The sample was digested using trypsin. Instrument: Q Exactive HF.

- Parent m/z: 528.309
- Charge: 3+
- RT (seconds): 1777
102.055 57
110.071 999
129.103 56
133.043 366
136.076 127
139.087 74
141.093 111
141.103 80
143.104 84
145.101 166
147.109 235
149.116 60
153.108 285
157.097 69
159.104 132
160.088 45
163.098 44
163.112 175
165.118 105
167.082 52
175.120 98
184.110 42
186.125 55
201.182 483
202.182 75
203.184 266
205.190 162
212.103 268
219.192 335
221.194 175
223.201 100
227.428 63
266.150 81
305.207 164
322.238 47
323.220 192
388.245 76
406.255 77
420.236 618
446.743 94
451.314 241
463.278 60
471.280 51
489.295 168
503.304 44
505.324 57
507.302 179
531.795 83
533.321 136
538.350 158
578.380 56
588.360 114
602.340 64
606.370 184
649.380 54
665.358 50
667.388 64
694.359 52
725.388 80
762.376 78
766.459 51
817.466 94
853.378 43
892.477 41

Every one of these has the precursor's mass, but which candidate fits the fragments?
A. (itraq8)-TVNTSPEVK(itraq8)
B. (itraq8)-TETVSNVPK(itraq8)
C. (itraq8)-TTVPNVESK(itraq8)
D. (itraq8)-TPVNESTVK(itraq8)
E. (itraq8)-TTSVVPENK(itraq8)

Answer: C ((itraq8)-TTVPNVESK(itraq8)). b and y ions that find a matching peak: 3 for A, 2 for B, 8 for C, 3 for D and 3 for E.

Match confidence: 0.99
Fragment ions:
imm E: 102.055
cleaved tag: 305.207
b1: 406.255
y1: 451.314
b2-18: 489.295
b2: 507.302
y2: 538.350
a3: 578.380
b3-18: 588.360
b3: 606.370
y3-18: 649.380
y3: 667.388
y4: 766.459
b5: 817.466